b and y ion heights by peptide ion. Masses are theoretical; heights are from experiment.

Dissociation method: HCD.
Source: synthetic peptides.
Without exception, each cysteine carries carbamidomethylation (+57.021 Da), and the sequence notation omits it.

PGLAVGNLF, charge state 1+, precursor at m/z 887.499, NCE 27
155.081 70 b2
268.166 330 b3
279.170 20 y2
339.203 999 b4
393.213 20 y3
438.271 809 b5
450.235 20 y4
495.293 310 b6
549.303 230 y5
609.336 400 b7
620.340 120 y6
722.420 809 b8
733.424 50 y7
790.446 20 y8

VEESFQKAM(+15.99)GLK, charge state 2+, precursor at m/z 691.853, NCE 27
147.113 330 y1
229.118 849 b2
260.197 70 y2
317.218 180 y3
358.161 250 b3
445.193 140 b4
464.254 110 y4
469.760 60 y8^2+
513.276 420 y9^2+
535.291 300 y5
562.258 50 b10^2+
577.797 999 y10^2+
592.261 60 b5
618.800 30 b11^2+
642.319 689 y11^2+
663.386 290 y6
720.320 110 b6
791.444 310 y7
848.415 40 b7
919.452 80 b8
938.513 280 y8
1025.545 410 y9
1066.487 70 b9
1123.509 70 b10
1154.587 360 y10
1236.593 140 b11
1283.630 40 y11

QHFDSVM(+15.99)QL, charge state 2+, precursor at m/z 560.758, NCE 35
132.102 278 y1
260.160 288 y2
266.125 330 b2
357.664 51 b6^2+
407.196 175 y3
413.193 216 b3
431.182 155 b7^2+
528.220 113 b4
615.252 412 b5
714.321 999 b6
861.356 381 b7
989.415 82 b8

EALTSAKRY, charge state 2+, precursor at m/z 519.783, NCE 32
182.081 523 y1
201.087 743 b2
269.161 12 y4^2+
312.677 128 y5^2+
314.171 163 b3
338.182 105 y2
363.201 500 y6^2+
415.219 70 b4
419.743 697 y7^2+
429.246 372 b8^2+
455.261 383 y8^2+
466.277 139 y3
537.314 302 y4
624.346 848 y5
725.394 999 y6
838.478 314 y7
909.515 35 y8

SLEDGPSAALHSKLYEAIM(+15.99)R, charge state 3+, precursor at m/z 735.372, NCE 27
175.119 53 y1
201.123 486 b2
322.154 13 y2
330.166 79 b3
445.193 66 b4
502.214 26 b5
506.276 39 y4
563.800 26 y9^2+
632.329 118 y10^2+
635.318 66 y5
647.325 39 b13^2+
688.871 53 y11^2+
703.867 39 b14^2+
724.390 145 y12^2+
759.909 79 y13^2+
785.399 26 b15^2+
798.381 105 y6
803.424 66 y14^2+
851.951 486 y15^2+
880.462 855 y16^2+
911.466 66 y7
937.975 868 y17^2+
1002.496 999 y18^2+
1039.560 26 y8
1126.593 53 y9
1263.651 39 y10

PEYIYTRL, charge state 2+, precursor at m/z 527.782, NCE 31
132.102 30 y1
227.103 559 b2
288.203 20 y2
389.251 60 y3
390.166 240 b3
462.235 30 b7^2+
503.250 30 b4
552.314 400 y4
665.398 350 y5
828.461 999 y6
957.504 609 y7

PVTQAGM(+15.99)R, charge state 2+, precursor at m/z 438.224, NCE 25
175.119 48 y1
197.128 380 b2
298.176 111 b3
340.163 48 y6^2+
379.176 95 y3
426.235 16 b4
450.213 127 y4
497.272 32 b5
578.271 143 y5
679.319 999 y6
778.388 174 y7